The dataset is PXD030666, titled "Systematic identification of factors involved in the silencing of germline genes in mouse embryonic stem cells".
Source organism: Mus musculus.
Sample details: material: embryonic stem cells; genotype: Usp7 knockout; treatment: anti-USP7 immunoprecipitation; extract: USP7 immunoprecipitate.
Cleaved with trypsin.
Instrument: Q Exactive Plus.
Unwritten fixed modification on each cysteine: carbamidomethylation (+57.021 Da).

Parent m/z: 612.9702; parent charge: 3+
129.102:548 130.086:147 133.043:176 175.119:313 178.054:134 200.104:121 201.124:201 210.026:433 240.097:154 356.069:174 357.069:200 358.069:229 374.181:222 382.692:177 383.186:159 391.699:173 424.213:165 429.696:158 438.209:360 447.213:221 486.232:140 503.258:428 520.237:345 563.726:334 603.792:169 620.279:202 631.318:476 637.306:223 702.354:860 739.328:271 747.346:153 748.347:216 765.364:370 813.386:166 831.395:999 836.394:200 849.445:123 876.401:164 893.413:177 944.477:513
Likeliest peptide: QAAHTQQQLEAQAQER
How sure: 0.99
Competing matches: none in contention
Modifications: none
Precursor mass error: +0.7 ppm
Bonds covered: 9 of 15
Labelled peaks: 175.119 = y1, 200.104 = b2, 374.181 = b7-18^2, 383.186 = b7^2, 438.209 = b8-18^2, 447.213 = b8^2, 486.232 = y4-17, 503.258 = y4, 603.792 = b11^2, 620.279 = b6-17, 631.318 = y5, 637.306 = b6, 702.354 = y6, 765.364 = b7, 813.386 = y7-18, 831.395 = y7, 876.401 = b8-17, 944.477 = y8